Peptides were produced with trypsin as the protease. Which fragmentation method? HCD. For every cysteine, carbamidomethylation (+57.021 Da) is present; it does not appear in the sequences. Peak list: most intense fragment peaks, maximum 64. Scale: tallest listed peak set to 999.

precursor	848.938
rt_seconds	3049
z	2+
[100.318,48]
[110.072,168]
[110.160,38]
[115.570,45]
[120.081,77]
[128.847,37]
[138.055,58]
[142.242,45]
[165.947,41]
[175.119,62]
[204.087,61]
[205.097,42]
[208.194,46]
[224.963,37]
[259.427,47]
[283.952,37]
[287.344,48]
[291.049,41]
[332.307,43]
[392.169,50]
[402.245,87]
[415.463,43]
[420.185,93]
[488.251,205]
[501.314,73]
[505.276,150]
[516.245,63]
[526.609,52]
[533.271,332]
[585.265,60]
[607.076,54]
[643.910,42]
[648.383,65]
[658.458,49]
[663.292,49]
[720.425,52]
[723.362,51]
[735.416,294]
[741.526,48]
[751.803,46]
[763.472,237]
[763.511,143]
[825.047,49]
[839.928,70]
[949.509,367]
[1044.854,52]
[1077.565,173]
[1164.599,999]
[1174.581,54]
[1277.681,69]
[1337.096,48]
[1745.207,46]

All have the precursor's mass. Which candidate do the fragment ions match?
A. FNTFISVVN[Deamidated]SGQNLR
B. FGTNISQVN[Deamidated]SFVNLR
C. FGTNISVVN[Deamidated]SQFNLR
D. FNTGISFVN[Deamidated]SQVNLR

The answer is B. For the b and y ions, the match counts are 2 for A, 12 for B, 8 for C and 8 for D.

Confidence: very high, 98%
Assignments: 175.119 is y1, 402.245 is y3, 501.314 is y4, 648.383 is y5, 735.416 is y6, 949.509 is y8, 1077.565 is y9, 1164.599 is y10, 1277.681 is y11, 205.097 is b2, 420.185 is b4, 533.271 is b5, 516.245 is b5-NH3, 505.276 is a5, 839.928 is precursor-H2O^2, 120.081 is Imm-F